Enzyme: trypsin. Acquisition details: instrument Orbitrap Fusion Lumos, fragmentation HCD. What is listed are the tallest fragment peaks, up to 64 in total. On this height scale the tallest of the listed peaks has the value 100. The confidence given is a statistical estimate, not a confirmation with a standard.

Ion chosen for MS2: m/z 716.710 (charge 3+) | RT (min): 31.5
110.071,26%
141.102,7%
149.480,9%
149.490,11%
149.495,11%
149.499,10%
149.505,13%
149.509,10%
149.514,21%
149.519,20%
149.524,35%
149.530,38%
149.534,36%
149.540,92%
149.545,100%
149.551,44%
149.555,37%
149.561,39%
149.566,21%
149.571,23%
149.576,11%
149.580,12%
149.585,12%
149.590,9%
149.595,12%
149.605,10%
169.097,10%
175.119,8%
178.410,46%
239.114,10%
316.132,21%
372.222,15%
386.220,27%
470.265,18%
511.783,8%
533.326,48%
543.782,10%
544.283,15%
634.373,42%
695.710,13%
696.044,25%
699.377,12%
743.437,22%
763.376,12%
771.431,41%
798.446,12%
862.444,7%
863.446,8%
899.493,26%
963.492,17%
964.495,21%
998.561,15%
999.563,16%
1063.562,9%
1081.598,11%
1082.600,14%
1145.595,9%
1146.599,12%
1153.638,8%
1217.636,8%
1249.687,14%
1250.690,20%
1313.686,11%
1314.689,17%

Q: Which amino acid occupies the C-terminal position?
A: Arginine, i.e. R.

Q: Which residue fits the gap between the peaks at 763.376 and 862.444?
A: It works out to 99.068, which fits valine (V) (residue mass 99.068).

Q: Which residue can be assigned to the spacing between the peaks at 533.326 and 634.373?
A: Gap: 101.047 | Match: threonine (T) | Residue mass: 101.048

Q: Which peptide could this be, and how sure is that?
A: [TMTpro]-LDTHPAM[Oxidation]VTVLEM[Oxidation]GAAR
Probability correct: 99%
Alternative assignments: none

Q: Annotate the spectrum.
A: 175.119 (y1), 763.376 (y7), 862.444 (y8), 963.492 (y9), 533.326 (b2), 634.373 (b3), 771.431 (b4), 386.220 (b4++), 470.265 (b6++), 543.782 (b7++), 699.377 (y7-CH4SO), 798.446 (y8-CH4SO), 899.493 (y9-CH4SO), 998.561 (y10-CH4SO), 1145.595 (y11-CH4SO), 1313.686 (y13-CH4SO), 743.437 (a4), 110.071 (Imm-H), 863.446 (y8 13C), 999.563 (y10-CH4SO 13C), 1146.599 (y11-CH4SO 13C), 1314.689 (y13-CH4SO 13C)